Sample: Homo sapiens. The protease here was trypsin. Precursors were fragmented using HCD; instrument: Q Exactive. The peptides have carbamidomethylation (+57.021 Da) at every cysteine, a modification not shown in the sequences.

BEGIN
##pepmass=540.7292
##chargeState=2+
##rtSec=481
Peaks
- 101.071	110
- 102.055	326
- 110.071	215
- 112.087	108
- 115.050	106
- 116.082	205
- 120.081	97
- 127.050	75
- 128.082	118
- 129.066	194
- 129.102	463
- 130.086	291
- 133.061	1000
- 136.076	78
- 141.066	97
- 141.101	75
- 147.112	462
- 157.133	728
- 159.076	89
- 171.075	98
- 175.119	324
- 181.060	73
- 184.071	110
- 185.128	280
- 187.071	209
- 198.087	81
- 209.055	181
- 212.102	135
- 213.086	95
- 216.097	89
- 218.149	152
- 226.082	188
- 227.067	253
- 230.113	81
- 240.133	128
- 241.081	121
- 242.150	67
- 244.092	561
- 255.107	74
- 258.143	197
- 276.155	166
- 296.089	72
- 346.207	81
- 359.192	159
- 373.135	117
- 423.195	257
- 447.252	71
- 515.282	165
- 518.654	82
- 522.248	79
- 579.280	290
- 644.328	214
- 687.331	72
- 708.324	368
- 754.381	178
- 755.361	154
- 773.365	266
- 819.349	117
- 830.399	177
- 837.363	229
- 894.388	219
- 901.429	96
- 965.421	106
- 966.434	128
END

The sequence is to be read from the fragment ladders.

Precursor m/z 540.7292, charge 2+, neutral mass 1079.444 Da.

y-ion series, C-terminus onward, starting at 19.018 (water plus a proton):
y1 147.112: +128.094 = K
y2 276.155: +129.043 = E
y3 423.195: +147.040 = M(+15.99)
y? 579.280: +156.085 = a gap that could be R, or G + V
y? 708.324: +129.044 = E
y? 837.363: +129.039 = E
y? 965.421: +128.058 = Q
Delta mass, final y ion to intact peptide (MH+): 115.03 = D

b ions, from the N-terminus, starting at a proton (1.007):
b2 244.092: +243.085 = a gap that could be D + Q, or E + N, or G + W
b3 373.135: +129.043 = E

Result: DQEE[156.085]M[Oxidation]EK, incomplete where a mass is shown.

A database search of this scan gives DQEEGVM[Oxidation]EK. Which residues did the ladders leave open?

The gap of 156.085 is GV, calculated 156.090.
Its calculated mass is 1079.444 Da, and the precursor gives 1079.444.

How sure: confident
Ion assignments: 244.092 b2+ | 129.102 y1-H2O+ | 147.112 y1+ | 708.324 y6+ | 102.055 imm(E) | 130.086 y1-NH3+ | 579.280 y5+ | 773.365 y7-CH4SO+ | 423.195 y3+ | 227.067 b2-NH3+ | 837.363 y7+ | 644.328 y6-CH4SO+ | 258.143 y2-H2O+ | 226.082 b2-H2O+ | 276.155 y2+ | 515.282 y5-CH4SO+ | 359.192 y3-CH4SO+ | 819.349 y7-H2O+ | 373.135 b3+ | 101.071 imm(Q) | 965.421 y8+ | 901.429 y8-CH4SO+ | 216.097 a2+